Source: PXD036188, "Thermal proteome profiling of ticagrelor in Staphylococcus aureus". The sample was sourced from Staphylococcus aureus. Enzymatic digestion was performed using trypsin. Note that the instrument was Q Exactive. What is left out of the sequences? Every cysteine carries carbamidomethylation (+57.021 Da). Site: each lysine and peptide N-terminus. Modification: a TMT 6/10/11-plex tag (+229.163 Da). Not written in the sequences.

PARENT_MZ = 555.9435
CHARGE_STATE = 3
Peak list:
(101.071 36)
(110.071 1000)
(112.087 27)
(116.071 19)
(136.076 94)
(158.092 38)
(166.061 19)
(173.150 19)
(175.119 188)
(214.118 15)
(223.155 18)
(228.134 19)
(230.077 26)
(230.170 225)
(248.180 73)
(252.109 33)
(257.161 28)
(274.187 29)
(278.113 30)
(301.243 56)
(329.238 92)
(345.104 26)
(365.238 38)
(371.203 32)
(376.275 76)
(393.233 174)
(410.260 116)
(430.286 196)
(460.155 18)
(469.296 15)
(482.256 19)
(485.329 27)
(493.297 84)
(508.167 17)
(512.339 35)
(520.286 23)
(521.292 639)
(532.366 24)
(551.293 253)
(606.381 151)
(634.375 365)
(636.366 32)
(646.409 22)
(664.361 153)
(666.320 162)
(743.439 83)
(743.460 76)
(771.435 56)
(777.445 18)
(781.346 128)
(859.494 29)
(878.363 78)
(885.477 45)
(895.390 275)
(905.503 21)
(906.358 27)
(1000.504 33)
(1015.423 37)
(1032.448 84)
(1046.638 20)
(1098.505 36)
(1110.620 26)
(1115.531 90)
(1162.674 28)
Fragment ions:
- imm. Q, 101.071
- imm. H, 110.071
- imm. R-NH3, 112.087
- imm. Y, 136.076
- y1-NH3, 158.092
- y1, 175.119
- internal NV, 214.118
- internal ND, 230.077
- whole tag, 230.170
- internal HN, 252.109
- y2-NH3, 257.161
- y2, 274.187
- internal YN, 278.113
- internal NDD, 345.104
- a1, 365.238
- y3-NH3, 371.203
- b1, 393.233
- a2, 493.297
- internal NDDY, 508.167
- b2, 521.292
- y4, 551.293
- a3, 606.381
- b3, 634.375
- y5, 666.320
- a4, 743.439
- b4, 771.435
- y6, 781.346
- y7-NH3, 878.363
- b5, 885.477
- y7, 895.390
- b6, 1000.504
- y8-NH3, 1015.423
- y8, 1032.448
- b7-NH3, 1098.505
- b7, 1115.531
Putative peptide: YQLHNDDYNVR - 99%
Molecular formula: C70[13C]4H109N20[15N]O23
Calculated monoisotopic mass: 1664.8110 Da
Precursor mass error: -1.4 ppm
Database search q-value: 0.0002
Measured neutral mass: 1664.809 Da
Residues the ladder does not order: Y8-N9